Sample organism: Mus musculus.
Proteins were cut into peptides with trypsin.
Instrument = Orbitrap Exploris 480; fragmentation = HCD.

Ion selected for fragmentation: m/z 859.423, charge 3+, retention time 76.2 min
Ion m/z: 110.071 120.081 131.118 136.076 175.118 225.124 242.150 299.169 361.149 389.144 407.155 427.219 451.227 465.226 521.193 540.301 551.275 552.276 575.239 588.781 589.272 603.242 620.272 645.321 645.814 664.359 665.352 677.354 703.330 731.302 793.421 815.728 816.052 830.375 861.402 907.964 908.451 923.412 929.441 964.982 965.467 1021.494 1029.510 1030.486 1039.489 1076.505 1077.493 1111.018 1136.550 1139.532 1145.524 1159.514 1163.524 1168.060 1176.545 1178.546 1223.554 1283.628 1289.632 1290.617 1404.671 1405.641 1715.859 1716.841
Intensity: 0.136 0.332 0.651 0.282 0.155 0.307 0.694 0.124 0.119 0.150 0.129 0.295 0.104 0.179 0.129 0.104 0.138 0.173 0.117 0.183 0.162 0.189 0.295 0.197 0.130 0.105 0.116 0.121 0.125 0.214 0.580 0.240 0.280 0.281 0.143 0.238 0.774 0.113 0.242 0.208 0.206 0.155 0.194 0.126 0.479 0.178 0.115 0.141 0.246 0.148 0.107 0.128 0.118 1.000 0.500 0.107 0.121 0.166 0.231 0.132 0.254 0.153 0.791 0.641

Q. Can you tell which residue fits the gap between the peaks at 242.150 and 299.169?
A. The peaks are 57.019 apart, matching glycine (G) with residue mass 57.021.

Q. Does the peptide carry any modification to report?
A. Yes; deamidation on N16.

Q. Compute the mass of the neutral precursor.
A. 2575.247 Da. Working: subtract the proton mass 1.00728 from the m/z, then multiply by 3.

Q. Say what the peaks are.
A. 175.118 y1, 451.227 y3, 552.276 y4, 665.352 y5, 793.421 y6, 908.451 y7, 1039.489 y8, 1176.545 y9, 588.781 y9^2+, 1289.632 y10, 645.321 y10^2+, 1404.671 y11, 1715.859 y14, 907.964 y15^2+, 964.982 y16^2+, 1029.510 y17^2+, 1111.018 y18^2+, 1139.532 y19^2+, 1168.060 y20^2+, 242.150 b2, 299.169 b3, 861.402 b8, 1021.494 y8-H2O, 1159.514 y9-NH3, 1223.554 y21-NH3^2+, 225.124 b2-NH3, 389.144 internal YEN-H2O, 407.155 internal YEN, 427.219 internal PTID, 540.301 internal PTIDI, 110.071 imm H, 120.081 imm F, 136.076 imm Y

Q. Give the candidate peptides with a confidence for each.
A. IQGGYENVPTIDIHMN[Deamidated]QITFER
Estimated probability: 0.99